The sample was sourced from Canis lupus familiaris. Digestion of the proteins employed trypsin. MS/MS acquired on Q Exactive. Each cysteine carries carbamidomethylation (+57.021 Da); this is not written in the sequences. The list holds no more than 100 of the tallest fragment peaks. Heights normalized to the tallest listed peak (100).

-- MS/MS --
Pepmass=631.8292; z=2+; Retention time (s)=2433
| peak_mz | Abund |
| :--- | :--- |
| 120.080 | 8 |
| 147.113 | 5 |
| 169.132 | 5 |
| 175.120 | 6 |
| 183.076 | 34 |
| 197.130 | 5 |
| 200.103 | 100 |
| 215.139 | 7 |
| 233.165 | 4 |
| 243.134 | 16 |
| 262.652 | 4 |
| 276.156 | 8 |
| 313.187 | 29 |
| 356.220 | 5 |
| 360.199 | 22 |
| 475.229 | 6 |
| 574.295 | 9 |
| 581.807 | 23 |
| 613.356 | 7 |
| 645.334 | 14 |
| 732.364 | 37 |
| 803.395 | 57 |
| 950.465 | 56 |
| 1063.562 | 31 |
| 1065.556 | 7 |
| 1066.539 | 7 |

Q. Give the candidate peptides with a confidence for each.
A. AQIFASAVDNAR
Probability correct: 99%

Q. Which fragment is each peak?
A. 175.120 y1 | 360.199 y3 | 475.229 y4 | 574.295 y5 | 645.334 y6 | 732.364 y7 | 803.395 y8 | 950.465 y9 | 1063.562 y10 | 200.103 b2 | 313.187 b3 | 183.076 b2-NH3 | 120.080 immonium F